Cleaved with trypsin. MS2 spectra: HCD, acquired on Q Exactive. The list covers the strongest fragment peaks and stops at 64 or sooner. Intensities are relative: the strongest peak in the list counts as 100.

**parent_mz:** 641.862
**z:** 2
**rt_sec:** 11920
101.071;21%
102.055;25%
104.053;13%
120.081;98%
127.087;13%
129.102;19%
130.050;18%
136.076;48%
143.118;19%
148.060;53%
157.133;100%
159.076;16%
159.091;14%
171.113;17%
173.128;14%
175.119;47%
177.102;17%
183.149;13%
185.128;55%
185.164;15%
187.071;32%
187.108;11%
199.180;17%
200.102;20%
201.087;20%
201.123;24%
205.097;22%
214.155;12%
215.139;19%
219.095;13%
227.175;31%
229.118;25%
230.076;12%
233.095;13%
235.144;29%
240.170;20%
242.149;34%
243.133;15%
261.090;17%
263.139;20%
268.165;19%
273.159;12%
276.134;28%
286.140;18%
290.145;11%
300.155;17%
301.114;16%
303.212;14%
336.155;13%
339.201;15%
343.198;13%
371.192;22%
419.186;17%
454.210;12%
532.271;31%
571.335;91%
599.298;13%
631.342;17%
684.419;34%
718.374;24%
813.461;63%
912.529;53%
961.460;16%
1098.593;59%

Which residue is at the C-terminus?
It is arginine (R).

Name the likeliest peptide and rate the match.
ALGEVEIPWIR 99%

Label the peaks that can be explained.
a2 (157.133); y4 (571.335); y6 (813.461); y9 (1098.593); b2 (185.128); y7 (912.529); y1 (175.119); y5 (684.419); b3 (242.149); E immonium (102.055); b4 (371.192); int(GEV) (286.140); int(LGE) (300.155); W immonium (159.091); a4 (343.198); b6 (599.298); a3 (214.155)